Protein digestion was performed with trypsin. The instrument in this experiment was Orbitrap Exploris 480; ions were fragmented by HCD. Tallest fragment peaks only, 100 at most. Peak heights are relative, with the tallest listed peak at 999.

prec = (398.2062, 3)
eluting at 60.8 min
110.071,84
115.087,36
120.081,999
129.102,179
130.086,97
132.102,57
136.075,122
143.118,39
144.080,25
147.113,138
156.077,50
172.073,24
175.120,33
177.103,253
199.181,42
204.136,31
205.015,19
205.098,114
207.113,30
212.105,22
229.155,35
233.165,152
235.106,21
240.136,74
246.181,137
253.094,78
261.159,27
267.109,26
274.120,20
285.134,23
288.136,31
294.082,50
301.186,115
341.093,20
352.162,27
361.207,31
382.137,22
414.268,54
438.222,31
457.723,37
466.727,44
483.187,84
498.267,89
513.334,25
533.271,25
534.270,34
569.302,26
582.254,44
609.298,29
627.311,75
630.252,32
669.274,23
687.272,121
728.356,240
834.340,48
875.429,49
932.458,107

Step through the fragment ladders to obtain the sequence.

Precursor (3+) at m/z 398.2062: neutral mass 1191.597 Da.

y series from the C-terminal end, starting value H2O + H+ (19.018):
y1 147.113: +128.095 = K
y2 246.181: +99.068 = V
y3 361.207: +115.026 = D
y4 498.267: +137.060 = H
y5 627.311: +129.044 = E
y6 728.356: +101.045 = T
y7 875.429: +147.073 = F
y8 932.458: +57.029 = G
What is left from the last y ion to MH+: 260.15 = a gap that may be F + L/I (this step gives no order)

From these steps alone: [260.15]GFTEHDVK.

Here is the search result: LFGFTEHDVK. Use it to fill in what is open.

The gap of 260.15 is LF, calculated 260.152.
Total: 1191.592 Da calculated, 1191.597 Da from the precursor.

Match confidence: confident
Matched peaks:
110.071 imm(H)
120.081 imm(F)
129.102 y1-H2O
130.086 y1-NH3
147.113 y1
177.103 int(FG-CO)
205.098 int(FG)
229.155 y2-NH3
233.165 a2
246.181 y2
253.094 int(HD)
261.159 b2
267.109 int(EH)
352.162 int(HDV)
361.207 y3
382.137 int(EHD)
438.222 y7²⁺
457.723 y8-H2O²⁺
466.727 y8²⁺
483.187 int(TEHD)
498.267 y4
609.298 y5-H2O
627.311 y5
728.356 y6
875.429 y7
932.458 y8